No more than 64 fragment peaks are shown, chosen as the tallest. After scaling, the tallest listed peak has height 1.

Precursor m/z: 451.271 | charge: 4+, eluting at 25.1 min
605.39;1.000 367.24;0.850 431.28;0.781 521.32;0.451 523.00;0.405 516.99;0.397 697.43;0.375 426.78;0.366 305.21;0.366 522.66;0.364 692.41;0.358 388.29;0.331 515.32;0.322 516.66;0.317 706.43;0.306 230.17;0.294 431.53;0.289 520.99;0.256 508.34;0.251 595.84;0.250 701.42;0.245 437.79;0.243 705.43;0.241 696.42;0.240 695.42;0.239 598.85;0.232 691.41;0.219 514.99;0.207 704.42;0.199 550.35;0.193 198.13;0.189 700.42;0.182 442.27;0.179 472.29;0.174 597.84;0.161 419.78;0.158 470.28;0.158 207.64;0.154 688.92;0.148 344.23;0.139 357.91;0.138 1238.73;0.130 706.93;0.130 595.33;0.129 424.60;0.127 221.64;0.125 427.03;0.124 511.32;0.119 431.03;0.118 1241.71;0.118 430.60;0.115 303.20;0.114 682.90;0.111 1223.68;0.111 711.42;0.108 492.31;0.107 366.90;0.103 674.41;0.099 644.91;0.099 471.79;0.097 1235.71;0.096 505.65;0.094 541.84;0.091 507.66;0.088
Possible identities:
1) [TMTpro]-HK[TMTpro]RS[Phospho]PGK[TMTpro] (confidence 0.98)
Mods: a TMTpro tag on the N-terminus, a TMTpro tag on K2, phosphorylation on S4 and a TMTpro tag on K7 | Matched intensity: 21% | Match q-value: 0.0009 | Source protein: Biorientation of chromosomes in cell division protein 1-like 1 (BOD1L1, Q8NFC6) | Residues: 1459-1465 | Stretches of unproven order: G6-K7
Peak identities: y2 = 508.34 | y3 = 605.39 | y3++ = 303.20 | b1 = 442.27 | b1++ = 221.64 | b2++ = 437.79 | b3+++ = 344.23 | y4-H3PO4 = 674.41 | b4-H3PO4++ = 550.35 | prec-H3PO4++++ = 426.78 | whole tag = 305.21 | prec-H3PO4++++ isotope = 427.03

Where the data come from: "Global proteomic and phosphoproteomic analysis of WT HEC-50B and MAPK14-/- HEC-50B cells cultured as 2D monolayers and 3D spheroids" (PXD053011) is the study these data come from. Organism: Homo sapiens. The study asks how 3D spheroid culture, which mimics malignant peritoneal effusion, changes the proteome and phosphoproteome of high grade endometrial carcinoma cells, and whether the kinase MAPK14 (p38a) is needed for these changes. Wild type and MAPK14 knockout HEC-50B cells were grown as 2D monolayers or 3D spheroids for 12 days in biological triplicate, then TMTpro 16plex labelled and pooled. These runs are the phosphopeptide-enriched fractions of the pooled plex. Recorded for this sample: strain: HEC-50B; material: cells; time: 12 days culture; extract: phosphopeptides (Fe-NTA enrichment); mixed conditions: wild type and MAPK14 knockout, 2D monolayer and 3D spheroid; fraction: 2. Enzyme used for proteolysis: trypsin. Instrument and fragmentation method: Orbitrap Exploris 480, HCD.